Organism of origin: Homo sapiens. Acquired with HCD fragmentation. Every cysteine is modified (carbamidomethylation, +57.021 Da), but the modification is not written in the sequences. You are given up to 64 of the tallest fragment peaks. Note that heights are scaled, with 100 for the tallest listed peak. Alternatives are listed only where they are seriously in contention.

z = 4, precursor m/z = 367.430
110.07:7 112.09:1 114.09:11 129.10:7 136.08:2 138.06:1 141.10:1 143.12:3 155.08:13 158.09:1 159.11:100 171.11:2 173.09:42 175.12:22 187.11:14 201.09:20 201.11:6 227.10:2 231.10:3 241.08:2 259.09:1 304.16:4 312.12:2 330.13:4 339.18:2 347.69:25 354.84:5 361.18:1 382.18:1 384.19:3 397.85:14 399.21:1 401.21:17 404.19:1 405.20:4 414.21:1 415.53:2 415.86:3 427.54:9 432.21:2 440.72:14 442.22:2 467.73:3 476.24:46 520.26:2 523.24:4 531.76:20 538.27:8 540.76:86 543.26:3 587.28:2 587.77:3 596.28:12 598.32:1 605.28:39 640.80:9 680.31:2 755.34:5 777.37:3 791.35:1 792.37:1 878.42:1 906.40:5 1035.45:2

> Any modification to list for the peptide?
No, none.

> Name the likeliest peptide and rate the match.
SVAEEAADRHPER (confidence 99%)

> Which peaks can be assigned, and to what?
110.07 = H immonium, 112.09 = R-NH3 immonium, 143.12 = int(VA-CO), 158.09 = y1-NH3, 159.11 = a2, 171.11 = int(VA), 173.09 = int(AE-CO), 175.12 = y1, 187.11 = b2, 201.09 = int(AE), 201.11 = y3(2+), 227.10 = int(PE), 231.10 = int(EE-CO), 241.08 = int(EE-H2O), 259.09 = int(EE), 304.16 = y2, 312.12 = int(AEE-H2O), 330.13 = int(AEE), 339.18 = y5-NH3(2+), 347.69 = y5(2+), 384.19 = y3-NH3, 401.21 = y3, 405.20 = y6(2+), 414.21 = int(AADR), 427.54 = y11(3+), 432.21 = y7-NH3(2+), 440.72 = y7(2+), 467.73 = y8-NH3(2+), 476.24 = y8(2+), 520.26 = y4-H2O, 531.76 = y9-H2O(2+), 538.27 = y4, 540.76 = y9(2+), 596.28 = y10-H2O(2+), 605.28 = y10(2+), 640.80 = y11(2+), 792.37 = y6-NH3

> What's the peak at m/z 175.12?
What appears at m/z 175.12 is y1, namely the last residue (R), charge 1+.